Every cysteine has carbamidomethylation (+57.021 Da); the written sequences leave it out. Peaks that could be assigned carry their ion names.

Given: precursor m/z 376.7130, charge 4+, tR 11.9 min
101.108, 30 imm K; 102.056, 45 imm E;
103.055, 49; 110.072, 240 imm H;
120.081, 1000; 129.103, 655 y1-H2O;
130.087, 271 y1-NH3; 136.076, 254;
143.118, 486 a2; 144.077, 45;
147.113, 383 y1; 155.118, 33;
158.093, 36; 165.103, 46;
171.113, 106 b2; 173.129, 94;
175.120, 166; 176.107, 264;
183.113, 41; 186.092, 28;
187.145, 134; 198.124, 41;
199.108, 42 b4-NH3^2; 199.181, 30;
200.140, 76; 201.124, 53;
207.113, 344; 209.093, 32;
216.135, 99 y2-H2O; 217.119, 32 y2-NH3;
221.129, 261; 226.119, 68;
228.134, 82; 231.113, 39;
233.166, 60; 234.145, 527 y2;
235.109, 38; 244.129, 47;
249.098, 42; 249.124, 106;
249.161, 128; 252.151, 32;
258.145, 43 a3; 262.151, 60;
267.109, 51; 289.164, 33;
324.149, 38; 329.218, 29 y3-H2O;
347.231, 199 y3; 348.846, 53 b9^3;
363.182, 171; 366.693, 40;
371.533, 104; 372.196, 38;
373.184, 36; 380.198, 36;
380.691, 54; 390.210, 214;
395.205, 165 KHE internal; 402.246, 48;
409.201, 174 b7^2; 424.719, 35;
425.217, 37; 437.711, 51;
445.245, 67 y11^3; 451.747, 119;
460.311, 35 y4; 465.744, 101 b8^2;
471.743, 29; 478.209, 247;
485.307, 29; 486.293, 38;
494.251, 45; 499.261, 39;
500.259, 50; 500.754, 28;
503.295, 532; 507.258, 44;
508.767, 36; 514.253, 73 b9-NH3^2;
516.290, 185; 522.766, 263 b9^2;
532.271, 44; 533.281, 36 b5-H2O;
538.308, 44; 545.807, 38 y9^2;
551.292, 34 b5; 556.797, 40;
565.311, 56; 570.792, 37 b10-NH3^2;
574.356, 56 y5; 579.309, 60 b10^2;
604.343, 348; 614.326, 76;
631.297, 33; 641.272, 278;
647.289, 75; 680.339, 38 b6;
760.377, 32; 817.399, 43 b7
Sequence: GLDKHEHINILSK
Match probability: 99%
Modifications: none
Monoisotopic mass: 1502.8205 Da
Explained intensity: 38%
Cleavages seen: 10 of 12
Residues the ladder does not order: G1-L2, D3-K4

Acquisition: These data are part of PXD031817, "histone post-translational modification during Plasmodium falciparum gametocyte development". In terms of species, the sample is from Plasmodium falciparum 3D7. Sample details: strain: 3D7; material: gametocytes; extract: acid-extracted histones, in-gel digest. Proteins were digested with trypsin. Data were collected on Q Exactive Plus.